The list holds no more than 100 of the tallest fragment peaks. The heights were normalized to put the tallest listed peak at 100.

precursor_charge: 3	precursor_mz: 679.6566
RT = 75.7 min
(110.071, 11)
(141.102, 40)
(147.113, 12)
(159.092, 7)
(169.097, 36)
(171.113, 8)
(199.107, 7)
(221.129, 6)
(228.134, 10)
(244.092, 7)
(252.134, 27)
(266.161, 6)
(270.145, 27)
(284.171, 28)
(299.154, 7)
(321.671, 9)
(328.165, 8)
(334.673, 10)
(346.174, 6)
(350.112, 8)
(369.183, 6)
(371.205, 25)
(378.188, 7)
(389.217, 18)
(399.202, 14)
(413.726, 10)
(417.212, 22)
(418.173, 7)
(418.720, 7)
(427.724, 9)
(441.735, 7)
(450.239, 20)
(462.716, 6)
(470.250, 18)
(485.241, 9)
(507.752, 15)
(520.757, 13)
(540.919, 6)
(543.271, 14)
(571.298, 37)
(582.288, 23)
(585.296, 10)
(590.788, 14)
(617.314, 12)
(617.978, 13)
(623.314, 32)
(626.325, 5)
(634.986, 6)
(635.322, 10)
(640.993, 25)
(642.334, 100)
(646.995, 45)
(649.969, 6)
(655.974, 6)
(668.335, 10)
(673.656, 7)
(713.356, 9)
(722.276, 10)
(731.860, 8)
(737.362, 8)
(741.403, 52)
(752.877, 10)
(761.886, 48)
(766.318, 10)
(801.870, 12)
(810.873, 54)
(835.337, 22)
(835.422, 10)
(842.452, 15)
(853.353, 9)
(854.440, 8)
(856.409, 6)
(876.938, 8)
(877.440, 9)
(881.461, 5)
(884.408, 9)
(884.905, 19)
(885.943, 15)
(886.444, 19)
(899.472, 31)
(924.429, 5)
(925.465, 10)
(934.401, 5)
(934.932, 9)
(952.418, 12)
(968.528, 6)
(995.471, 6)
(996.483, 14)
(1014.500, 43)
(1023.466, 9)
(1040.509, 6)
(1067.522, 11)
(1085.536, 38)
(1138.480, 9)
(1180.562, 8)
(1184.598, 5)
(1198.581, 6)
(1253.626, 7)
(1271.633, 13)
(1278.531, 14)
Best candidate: DGT(+79.97)MRVVLADGSVLMQHK
Estimated probability: 85%
Molecular formula: C82H142N25O29PS2
Intensity explained: 27%
Cleavages seen: 7 of 17
Protein match: Isocitrate dehydrogenase [NADP] (idh, Q9I0L4)
Position in protein: 432-449
Termini: one end was not made by the enzyme
Order not shown by the fragments: D1-L8, S12-L14, M15-Q16
Annotation: [(110.07, "imm(H)"), (147.11, "y1"), (244.09, "ADG internal"), (266.16, "y2-H2O"), (284.17, "y2"), (427.72, "b8-H3PO4^2+"), (450.24, "y8^2+"), (507.75, "y9^2+"), (520.76, "b10-H3PO4^2+"), (543.27, "y4"), (647.00, "parent-H3PO4^3+"), (673.66, "parent-H2O^3+"), (722.28, "b6-H2O"), (842.45, "y7"), (854.44, "b8-H3PO4"), (881.46, "y8-H2O"), (899.47, "y8"), (924.43, "a8"), (952.42, "b8"), (995.47, "a9"), (996.48, "y9-H2O"), (1014.50, "y9"), (1023.47, "b9"), (1040.51, "b10-H3PO4"), (1067.52, "y10-H2O"), (1085.54, "y10"), (1138.48, "b10")]

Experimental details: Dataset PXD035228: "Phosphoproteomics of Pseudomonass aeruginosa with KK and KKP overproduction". This one is from Pseudomonas aeruginosa PAO1. Experimental condition: strain: PAO1; genotype: overexpression of pfkA-pfkB-pfpC (KKP) from pHERD20T; treatment: L-arabinose induction; medium: LB with ampicillin. Peptides were produced with trypsin as the protease. Fragment spectra were generated by HCD and measured on Q Exactive HF.